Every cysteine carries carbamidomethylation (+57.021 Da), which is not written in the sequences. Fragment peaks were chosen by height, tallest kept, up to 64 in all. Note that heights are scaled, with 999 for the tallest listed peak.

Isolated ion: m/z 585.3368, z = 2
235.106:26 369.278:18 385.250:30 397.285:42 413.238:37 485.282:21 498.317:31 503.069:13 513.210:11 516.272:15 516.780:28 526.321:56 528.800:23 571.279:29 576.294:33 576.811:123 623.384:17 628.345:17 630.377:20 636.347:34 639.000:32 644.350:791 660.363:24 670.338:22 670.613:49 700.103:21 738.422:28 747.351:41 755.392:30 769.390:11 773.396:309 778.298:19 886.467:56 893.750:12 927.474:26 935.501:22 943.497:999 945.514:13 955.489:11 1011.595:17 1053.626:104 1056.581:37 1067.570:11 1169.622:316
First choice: LLGLEPPQFR
Match probability: 0.99
Alternatives: none in contention
From protein: Protein YeeZ (yeeZ, P0AD13) | Taxon: Escherichia coli | Observed mass: 1168.659 Da | Residues whose order the peaks leave open: P7-R10
Fragment annotation: {"644.350": "y5", "773.396": "y6", "886.467": "y7", "943.497": "y8", "1056.581": "y9", "528.800": "y9++", "397.285": "b4", "526.321": "b5", "623.384": "b6", "755.392": "y6-H2O", "413.238": "int LGLE"}

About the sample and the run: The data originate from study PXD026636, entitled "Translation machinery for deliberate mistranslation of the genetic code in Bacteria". Derived from Escherichia coli. Conditions of this sample: material: affinity-purified GFP-mCherry reporter protein; extract: trypsin and chymotrypsin digest. Cleavage enzyme: trypsin. Analysis was carried out on timsTOF Pro.